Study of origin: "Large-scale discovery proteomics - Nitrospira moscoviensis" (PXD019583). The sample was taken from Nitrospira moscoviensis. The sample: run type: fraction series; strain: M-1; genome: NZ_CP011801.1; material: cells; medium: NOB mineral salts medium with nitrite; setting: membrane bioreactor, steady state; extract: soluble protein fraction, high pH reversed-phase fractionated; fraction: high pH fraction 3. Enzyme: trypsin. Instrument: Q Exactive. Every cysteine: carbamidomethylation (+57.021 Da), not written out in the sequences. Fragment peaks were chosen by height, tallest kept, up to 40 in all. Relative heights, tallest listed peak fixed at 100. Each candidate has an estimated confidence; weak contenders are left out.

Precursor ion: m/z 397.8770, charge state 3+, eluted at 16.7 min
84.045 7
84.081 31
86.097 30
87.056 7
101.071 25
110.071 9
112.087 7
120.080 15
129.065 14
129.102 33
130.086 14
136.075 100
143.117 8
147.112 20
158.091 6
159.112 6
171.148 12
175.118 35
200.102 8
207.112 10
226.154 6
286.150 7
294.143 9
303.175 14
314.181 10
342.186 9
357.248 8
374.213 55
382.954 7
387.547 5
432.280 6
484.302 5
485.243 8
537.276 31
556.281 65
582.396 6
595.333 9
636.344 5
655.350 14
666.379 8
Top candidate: ANRVDVYAQR (very high, 99%)
Mods: none | Molecular formula: C50H82N18O16 | Mass error: -5.4 ppm | Bonds covered: 6 of 9 | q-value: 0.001 | Peptide ends: one end was not made by the enzyme | Residues the ladder does not order: A1-R3, V4-D5
Fragment matches: imm Q-NH3 = 84.045, imm N = 87.056, imm Q = 101.071, imm R-NH3 = 112.087, imm Y = 136.075, a2 = 158.091, y1 = 175.118, internal AQ = 200.102, y2-NH3 = 286.150, y2 = 303.175, b3 = 342.186, y3 = 374.213, internal NRVD = 485.243, y4 = 537.276, b5 = 556.281, y5 = 636.344, b6 = 655.350